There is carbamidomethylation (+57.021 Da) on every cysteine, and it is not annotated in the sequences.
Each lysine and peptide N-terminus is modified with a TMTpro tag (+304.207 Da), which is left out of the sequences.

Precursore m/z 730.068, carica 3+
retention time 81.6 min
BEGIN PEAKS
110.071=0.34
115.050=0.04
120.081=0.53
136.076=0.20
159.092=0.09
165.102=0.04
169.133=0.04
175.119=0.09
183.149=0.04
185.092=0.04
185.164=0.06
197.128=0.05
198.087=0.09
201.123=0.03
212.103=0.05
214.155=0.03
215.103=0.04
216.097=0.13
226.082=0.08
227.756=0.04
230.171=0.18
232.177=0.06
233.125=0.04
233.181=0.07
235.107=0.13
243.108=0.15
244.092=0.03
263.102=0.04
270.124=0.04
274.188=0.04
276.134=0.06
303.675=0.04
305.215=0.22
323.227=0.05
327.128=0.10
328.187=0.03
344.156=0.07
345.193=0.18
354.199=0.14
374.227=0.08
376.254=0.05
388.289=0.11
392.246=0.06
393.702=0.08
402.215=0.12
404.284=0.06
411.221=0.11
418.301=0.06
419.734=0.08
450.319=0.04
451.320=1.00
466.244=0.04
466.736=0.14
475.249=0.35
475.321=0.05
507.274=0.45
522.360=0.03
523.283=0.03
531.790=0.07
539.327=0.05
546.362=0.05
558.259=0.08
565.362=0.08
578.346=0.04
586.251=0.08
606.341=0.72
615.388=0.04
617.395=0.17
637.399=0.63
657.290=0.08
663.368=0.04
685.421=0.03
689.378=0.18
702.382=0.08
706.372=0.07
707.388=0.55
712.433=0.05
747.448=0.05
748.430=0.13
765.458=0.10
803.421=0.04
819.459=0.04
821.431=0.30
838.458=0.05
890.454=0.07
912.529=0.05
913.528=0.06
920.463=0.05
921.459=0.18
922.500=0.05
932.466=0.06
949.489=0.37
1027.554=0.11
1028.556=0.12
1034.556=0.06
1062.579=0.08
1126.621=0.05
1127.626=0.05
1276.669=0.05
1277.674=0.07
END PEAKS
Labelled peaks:
- imm F, 120.081
- imm W, 159.092
- internal-TN-H2O, 198.087
- internal-VT, 201.123
- internal-DV, 215.103
- internal-TN, 216.097
- internal-DF-CO, 235.107
- internal-NQ, 243.108
- internal-DF, 263.102
- internal-FQ, 276.134
- tag ion, 305.215
- internal-LVD, 328.187
- internal-TNQ, 344.156
- b1, 392.246
- y1, 451.320
- b2, 507.274
- a3, 578.346
- b3, 606.341
- y2, 637.399
- b4-H2O, 689.378
- b4, 707.388
- y3-H2O, 747.448
- y3-NH3, 748.430
- y3, 765.458
- b5-H2O, 803.421
- b5, 821.431
- y4, 912.529
- y4 M+1, 913.528
- b6-NH3, 932.466
- b6, 949.489
- y5, 1027.554
- y5 M+1, 1028.556
- b7, 1062.579
- y6, 1126.621
- y6 M+1, 1127.626
- b9, 1276.669
- b9 M+1, 1277.674
ID: SDVTNQLVDFQWK (prob. 99%)
Calculated mass: 2187.1821 Da
Explained intensity: 58%
Bonds covered: 12 of 12

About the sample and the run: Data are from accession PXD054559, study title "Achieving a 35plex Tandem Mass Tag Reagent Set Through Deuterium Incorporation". The sample material stems from Homo sapiens. Digest: trypsin. The method of fragmentation was HCD.